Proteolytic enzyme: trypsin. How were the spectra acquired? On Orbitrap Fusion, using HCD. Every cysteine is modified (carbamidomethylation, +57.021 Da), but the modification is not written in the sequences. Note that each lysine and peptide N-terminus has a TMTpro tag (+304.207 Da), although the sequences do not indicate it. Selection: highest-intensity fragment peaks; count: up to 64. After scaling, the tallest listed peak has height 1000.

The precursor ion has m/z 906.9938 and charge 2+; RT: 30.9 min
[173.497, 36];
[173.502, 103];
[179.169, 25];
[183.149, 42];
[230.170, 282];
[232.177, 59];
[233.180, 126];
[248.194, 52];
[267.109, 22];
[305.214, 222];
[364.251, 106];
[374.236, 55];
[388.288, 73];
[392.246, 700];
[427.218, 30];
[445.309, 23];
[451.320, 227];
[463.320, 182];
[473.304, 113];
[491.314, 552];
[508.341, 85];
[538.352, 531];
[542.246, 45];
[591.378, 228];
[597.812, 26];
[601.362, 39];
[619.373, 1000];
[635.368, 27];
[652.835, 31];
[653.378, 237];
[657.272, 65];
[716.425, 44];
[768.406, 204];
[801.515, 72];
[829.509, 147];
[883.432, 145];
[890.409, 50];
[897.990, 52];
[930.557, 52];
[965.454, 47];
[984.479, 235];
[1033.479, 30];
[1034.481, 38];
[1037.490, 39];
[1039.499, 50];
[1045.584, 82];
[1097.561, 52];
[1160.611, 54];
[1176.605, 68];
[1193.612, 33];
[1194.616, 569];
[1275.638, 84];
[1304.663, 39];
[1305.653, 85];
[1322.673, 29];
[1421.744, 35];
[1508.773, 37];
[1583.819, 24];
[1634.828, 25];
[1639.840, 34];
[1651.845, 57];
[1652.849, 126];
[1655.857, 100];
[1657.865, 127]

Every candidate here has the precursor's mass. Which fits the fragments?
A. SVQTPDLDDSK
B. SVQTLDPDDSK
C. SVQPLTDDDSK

It is C, SVQPLTDDDSK. b and y ions that find a matching peak: 14 for A, 14 for B and 20 for C.

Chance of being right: 99%
Peak assignments: {"305.214": "whole tag", "364.251": "a_1+", "392.246": "b_1+", "427.218": "internal-PLTD", "451.320": "y_1+", "463.320": "a_2+", "473.304": "b_2-H2O+", "491.314": "b_2+", "538.352": "y_2+", "542.246": "internal-PLTDD", "591.378": "a_3+", "597.812": "y_8++", "601.362": "b_3-H2O+", "619.373": "b_3+", "635.368": "y_3-H2O+", "652.835": "y_9-H2O++", "653.378": "y_3+", "657.272": "internal-PLTDDD", "716.425": "b_4+", "768.406": "y_4+", "801.515": "a_5+", "829.509": "b_5+", "883.432": "y_5+", "897.990": "p-H2O++", "930.557": "b_6+", "984.479": "y_6+", "1045.584": "b_7+", "1097.561": "y_7+", "1160.611": "b_8+", "1176.605": "y_8-H2O+", "1194.616": "y_8+", "1275.638": "b_9+", "1304.663": "y_9-H2O+", "1305.653": "y_9-NH3+", "1322.673": "y_9+", "1421.744": "y_10+"}